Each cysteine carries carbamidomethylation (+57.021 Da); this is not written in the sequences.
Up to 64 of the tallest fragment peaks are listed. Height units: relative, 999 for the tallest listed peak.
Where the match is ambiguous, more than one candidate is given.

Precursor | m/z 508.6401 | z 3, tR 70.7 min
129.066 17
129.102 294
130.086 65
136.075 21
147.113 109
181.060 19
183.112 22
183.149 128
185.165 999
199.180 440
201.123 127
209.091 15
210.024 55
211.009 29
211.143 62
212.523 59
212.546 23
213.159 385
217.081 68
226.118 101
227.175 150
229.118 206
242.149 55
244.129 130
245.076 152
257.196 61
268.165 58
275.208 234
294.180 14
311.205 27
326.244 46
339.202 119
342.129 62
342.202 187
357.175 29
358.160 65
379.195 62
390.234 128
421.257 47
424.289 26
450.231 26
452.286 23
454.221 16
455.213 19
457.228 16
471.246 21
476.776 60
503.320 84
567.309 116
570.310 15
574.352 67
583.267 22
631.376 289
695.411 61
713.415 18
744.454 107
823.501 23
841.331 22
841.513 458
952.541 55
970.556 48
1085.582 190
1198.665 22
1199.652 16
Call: IVLLDEPLGALDKK (99%)
Mods: none; Molecular formula: C70H122N16O21; Calculated mass: 1522.8970 Da; Bond coverage: 12 of 13; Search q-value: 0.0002; Neutral mass: 1522.898 Da
Annotation:
129.066 17 int GA
129.102 294 y1-H2O
130.086 65 y1-NH3
136.075 21 none
147.113 109 y1
181.060 19 none
183.112 22 none
183.149 128 int PL-CO
185.165 999 a2
199.180 440 int LL-CO
201.123 127 int LD-CO
209.091 15 none
210.024 55 none
211.009 29 none
211.143 62 int PL
212.523 59 none
212.546 23 none
213.159 385 b2
217.081 68 int DE-CO
226.118 101 none
227.175 150 int LL
229.118 206 int LD
242.149 55 int LGA
244.129 130 int DK
245.076 152 int DE
257.196 61 y2-H2O
268.165 58 int PLG
275.208 234 y2
294.180 14 none
311.205 27 none
326.244 46 b3
339.202 119 int PLGA
342.129 62 int DEP
342.202 187 int LLD
357.175 29 int GALD
358.160 65 int LDE
379.195 62 none
390.234 128 y3
421.257 47 y8 2+
424.289 26 none
450.231 26 none
452.286 23 int PLGAL
454.221 16 none
455.213 19 int LDEP
457.228 16 none
471.246 21 int LLDE
476.776 60 y9-H2O 2+
503.320 84 y4
567.309 116 int PLGALD
570.310 15 none
574.352 67 y5
583.267 22 none
631.376 289 y6
695.411 61 none
713.415 18 none
744.454 107 y7
823.501 23 y8-H2O
841.331 22 none
841.513 458 y8
952.541 55 y9-H2O
970.556 48 y9
1085.582 190 y10
1198.665 22 y11
1199.652 16 none

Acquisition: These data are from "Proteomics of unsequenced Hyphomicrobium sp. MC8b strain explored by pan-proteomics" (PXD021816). Species of origin: Hyphomicrobium sp. MC8b. Recorded for this sample: strain: MC8b; material: cells; medium: mineral minimal medium; time: exponential phase; genome: PRJEB40967. The sample was digested using trypsin. Acquisition was done on Q Exactive HF.